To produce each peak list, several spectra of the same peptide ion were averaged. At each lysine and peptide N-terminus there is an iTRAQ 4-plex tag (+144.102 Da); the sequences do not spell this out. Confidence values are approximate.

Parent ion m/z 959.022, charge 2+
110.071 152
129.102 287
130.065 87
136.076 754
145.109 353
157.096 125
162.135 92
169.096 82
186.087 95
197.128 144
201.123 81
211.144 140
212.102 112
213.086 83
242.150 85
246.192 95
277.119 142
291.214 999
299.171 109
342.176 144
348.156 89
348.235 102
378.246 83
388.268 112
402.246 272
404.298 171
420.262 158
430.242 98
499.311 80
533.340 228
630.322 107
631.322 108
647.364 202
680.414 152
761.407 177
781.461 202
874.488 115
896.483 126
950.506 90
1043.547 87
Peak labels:
145.109,tag ion
291.214,y1+
342.176,int LNN
402.246,y2-H2O+
420.262,y2+
647.364,b4+
680.414,y4+
761.407,b5+
781.461,y5+
874.488,b6+
896.483,y6+
950.506,p-NH3++
1043.547,y7+
Match: QFLNNLFDTFLEK
Est. probability: 0.99
Formula: C85[13C]6H137N19[15N]2O24
Order taken from the database: Q1-N4, F10-L11

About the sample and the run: Sample from Plasmodium falciparum. Acquired with HCD fragmentation.